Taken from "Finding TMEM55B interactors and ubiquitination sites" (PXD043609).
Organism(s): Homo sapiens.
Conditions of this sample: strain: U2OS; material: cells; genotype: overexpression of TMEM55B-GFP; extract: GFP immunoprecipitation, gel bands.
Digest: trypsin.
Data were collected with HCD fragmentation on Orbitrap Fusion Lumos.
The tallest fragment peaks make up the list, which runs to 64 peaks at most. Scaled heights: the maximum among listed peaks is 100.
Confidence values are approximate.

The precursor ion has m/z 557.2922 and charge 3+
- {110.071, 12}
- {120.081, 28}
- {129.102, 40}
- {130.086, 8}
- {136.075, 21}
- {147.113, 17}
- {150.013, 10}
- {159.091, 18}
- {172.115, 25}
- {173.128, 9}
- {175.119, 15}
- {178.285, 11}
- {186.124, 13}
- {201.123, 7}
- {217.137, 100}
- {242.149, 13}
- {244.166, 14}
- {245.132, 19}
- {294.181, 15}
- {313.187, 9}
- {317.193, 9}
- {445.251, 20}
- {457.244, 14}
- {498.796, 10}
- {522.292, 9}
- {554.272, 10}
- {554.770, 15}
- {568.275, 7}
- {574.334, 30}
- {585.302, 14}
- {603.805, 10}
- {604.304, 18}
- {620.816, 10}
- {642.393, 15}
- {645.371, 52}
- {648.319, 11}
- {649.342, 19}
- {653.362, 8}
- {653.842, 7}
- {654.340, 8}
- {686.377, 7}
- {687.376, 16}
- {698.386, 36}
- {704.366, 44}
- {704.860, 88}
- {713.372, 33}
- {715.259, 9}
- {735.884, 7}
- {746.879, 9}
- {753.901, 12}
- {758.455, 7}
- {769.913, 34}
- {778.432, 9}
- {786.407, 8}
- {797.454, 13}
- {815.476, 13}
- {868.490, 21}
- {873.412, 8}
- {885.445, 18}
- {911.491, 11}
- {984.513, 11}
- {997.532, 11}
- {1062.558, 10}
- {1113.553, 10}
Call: MIQGDKEAVLQYFK
Posterior probability: 99%
Calculated mass: 1668.8545 Da
Error: +0.1 ppm
Share of listed intensity explained: 53%
Bond coverage: 11 of 13
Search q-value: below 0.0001
Order not shown by the fragments: G4-K6
Peaks accounted for: 147.11 (y(1) +K) | 294.18 (y(2) +F) | 457.24 (y(3) +Y) | 585.30 (y(4) +Q) | 698.39 (y(5) +L) | 797.45 (y(6) +V) | 868.49 (y(7) +A) | 997.53 (y(8) +E) | 649.34 (y(11)²⁺ +GDK) | 713.37 (y(12)²⁺ +Q) | 769.91 (y(13)²⁺ +I) | 245.13 (b(2) +MI) | 873.41 (b(8)) | 129.10 (y(1)-H2O) | 130.09 (y(1)-NH3) | 568.28 (y(4)-NH3) | 704.37 (y(12)-H2O²⁺) | 704.86 (y(12)-NH3²⁺) | 217.14 (a(2)) | 242.15 (IQ internal) | 120.08 (imm. F) | 136.08 (imm. Y)